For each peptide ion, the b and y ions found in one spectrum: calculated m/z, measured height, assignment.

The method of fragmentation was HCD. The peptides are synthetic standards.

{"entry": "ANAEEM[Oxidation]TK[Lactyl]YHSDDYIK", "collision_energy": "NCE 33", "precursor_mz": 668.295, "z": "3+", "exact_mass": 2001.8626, "peaks": {"147.113": [69, "y1"],"186.087": [100, "b2"],"257.124": [29, "b3"],"260.197": [27, "y2"],"386.167": [7, "b4"],"423.260": [24, "y3"],"439.206": [8, "y7^2"],"538.287": [13, "y4"],"620.796": [9, "y9^2"],"671.320": [26, "y10^2"],"740.346": [36, "y6"],"744.837": [16, "y11^2"],"809.359": [24, "y12^2"],"873.880": [26, "y13^2"],"877.405": [66, "y7"],"909.399": [12, "y14^2"],"1040.468": [52, "y8"],"1240.584": [12, "y9"],"1341.632": [17, "y10"]}}

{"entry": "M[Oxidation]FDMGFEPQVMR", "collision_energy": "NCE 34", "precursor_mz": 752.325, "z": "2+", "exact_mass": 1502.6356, "peaks": {"175.119": [32, "y1"],"295.111": [39, "b2"],"306.159": [14, "y2"],"405.228": [5, "y3"],"410.138": [59, "b3"],"533.286": [3, "y4"],"541.179": [3, "b4"],"598.200": [4, "b5"],"630.339": [100, "y5"],"759.382": [24, "y6"],"906.450": [22, "y7"],"963.472": [82, "y8"],"1094.512": [46, "y9"],"1209.539": [44, "y10"],"1356.608": [8, "y11"]}}

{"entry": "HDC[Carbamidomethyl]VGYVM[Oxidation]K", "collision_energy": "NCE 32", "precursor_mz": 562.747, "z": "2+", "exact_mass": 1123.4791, "peaks": {"147.113": [85, "y1"],"253.093": [100, "b2"],"256.600": [1, "b4^2"],"294.148": [81, "y2"],"393.217": [23, "y3"],"556.280": [4, "y4"],"569.214": [24, "b5"],"613.301": [11, "y5"],"712.370": [5, "y6"]}}

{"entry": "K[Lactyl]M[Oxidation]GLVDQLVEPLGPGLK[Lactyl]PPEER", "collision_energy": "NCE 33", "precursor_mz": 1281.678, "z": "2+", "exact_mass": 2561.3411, "peaks": {"175.119": [20, "y1"],"304.162": [16, "y2"],"348.159": [15, "b2"],"405.180": [15, "b3"],"433.204": [5, "y3"],"518.264": [15, "b4"],"530.257": [5, "y4"],"617.333": [6, "b5"],"627.310": [90, "y5"],"732.360": [6, "b6"],"827.426": [14, "y6"],"860.418": [5, "b7"],"1094.584": [20, "y9"],"1151.605": [22, "y10"],"1361.742": [100, "y12"],"1490.785": [29, "y13"],"1589.853": [29, "y14"],"1702.937": [8, "y15"],"1830.996": [6, "y16"],"1946.023": [7, "y17"]}}

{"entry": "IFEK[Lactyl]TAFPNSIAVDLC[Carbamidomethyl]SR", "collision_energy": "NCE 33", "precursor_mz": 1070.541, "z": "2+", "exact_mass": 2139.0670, "peaks": {"175.119": [100, "y1"],"261.160": [25, "b2"],"390.202": [23, "b3"],"1134.557": [78, "y10"]}}

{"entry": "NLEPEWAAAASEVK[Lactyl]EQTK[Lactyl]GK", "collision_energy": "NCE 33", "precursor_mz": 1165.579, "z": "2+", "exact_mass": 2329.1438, "peaks": {"147.113": [7, "y1"],"204.134": [21, "y2"],"228.134": [100, "b2"],"357.177": [73, "b3"],"404.250": [46, "y3"],"505.298": [57, "y4"],"583.272": [6, "b5"],"633.357": [37, "y5"],"762.399": [58, "y6"],"769.352": [12, "b6"],"840.389": [18, "b7"],"911.426": [6, "b8"],"962.515": [61, "y7"],"982.463": [6, "b9"],"987.494": [8, "y17^2"],"1061.584": [50, "y8"],"1190.626": [33, "y9"],"1277.658": [90, "y10"],"1348.695": [91, "y11"],"1419.733": [75, "y12"],"1490.770": [85, "y13"],"1561.807": [51, "y14"],"1747.886": [19, "y15"],"1973.981": [20, "y17"]}}

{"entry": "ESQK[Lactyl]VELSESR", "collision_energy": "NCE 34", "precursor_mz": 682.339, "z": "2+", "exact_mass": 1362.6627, "peaks": {"175.119": [8, "y1"],"217.082": [3, "b2"],"262.151": [24, "y2"],"345.140": [3, "b3"],"391.194": [8, "y3"],"478.226": [34, "y4"],"510.272": [3, "y8^2"],"545.257": [12, "b4"],"574.301": [2, "y9^2"],"591.310": [35, "y5"],"644.325": [2, "b5"],"720.352": [100, "y6"],"773.368": [1, "b6"],"819.421": [93, "y7"],"1019.537": [41, "y8"],"1147.595": [5, "y9"]}}

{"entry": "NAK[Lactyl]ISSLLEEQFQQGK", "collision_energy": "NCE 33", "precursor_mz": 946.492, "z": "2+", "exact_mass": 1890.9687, "peaks": {"147.113": [12, "y1"],"186.087": [6, "b2"],"204.134": [11, "y2"],"332.193": [8, "y3"],"386.203": [100, "b3"],"460.251": [8, "y4"],"499.287": [9, "b4"],"607.320": [14, "y5"],"610.320": [3, "y10^2"],"735.378": [6, "y6"],"864.421": [11, "y7"],"993.464": [14, "y8"],"1106.548": [20, "y9"],"1219.632": [8, "y10"],"1306.664": [16, "y11"],"1393.696": [35, "y12"],"1506.780": [16, "y13"]}}